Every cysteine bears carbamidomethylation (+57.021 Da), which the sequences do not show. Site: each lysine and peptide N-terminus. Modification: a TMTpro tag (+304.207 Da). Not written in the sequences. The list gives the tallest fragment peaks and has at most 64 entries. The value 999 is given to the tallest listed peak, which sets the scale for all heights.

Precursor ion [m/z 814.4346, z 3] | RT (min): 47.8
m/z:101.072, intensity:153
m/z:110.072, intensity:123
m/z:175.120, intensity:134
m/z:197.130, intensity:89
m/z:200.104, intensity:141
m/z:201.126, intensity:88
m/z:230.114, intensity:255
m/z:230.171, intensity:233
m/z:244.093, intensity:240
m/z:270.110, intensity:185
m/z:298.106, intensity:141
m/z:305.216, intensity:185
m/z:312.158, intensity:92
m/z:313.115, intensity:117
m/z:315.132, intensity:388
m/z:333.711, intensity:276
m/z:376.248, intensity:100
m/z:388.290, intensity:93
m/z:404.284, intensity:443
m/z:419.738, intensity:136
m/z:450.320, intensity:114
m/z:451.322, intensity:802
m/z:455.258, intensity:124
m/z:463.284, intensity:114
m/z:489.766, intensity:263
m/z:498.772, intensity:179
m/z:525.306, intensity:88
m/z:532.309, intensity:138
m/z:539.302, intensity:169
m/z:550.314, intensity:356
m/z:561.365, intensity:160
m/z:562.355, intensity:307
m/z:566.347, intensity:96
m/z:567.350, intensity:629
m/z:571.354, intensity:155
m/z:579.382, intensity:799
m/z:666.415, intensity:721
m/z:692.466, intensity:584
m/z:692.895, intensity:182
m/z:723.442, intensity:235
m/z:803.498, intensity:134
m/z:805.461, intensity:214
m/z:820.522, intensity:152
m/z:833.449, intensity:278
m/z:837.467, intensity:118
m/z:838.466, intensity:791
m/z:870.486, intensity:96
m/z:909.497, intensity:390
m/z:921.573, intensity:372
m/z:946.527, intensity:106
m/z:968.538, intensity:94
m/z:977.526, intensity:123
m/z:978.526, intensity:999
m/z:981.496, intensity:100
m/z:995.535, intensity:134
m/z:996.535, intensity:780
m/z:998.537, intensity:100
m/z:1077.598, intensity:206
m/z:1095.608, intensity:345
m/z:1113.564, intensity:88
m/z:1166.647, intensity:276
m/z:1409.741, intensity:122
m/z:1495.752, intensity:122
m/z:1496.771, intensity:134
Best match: ASSPWLPDGLDQNANPSVLR (90%)
Modifications: only the fixed ones
Molecular formula: C101[13C]7H170N28[15N]2O34
Intensity explained: 13%
Cleavages seen: 10 of 19
Protein: Transforming acidic coiled-coil-containing protein 1 (Tacc1, Q6Y685)
Position in protein: 258-277
Annotated peaks:
175.12  y1+
571.35  y5+
870.49  y8+
998.54  y9+
1113.56  y10+
1495.75  y14+
376.25  b1+
463.28  b2+
550.31  b3+
833.45  b5+
946.53  b6+
532.31  b3-H2O+
101.07  immonium Q
305.22  cleaved tag

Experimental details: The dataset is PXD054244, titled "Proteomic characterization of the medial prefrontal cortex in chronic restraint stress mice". The biological material was derived from Mus musculus. Sample details: material: medial prefrontal cortex. The digesting enzyme was trypsin. Instrument of acquisition: Orbitrap Fusion Lumos.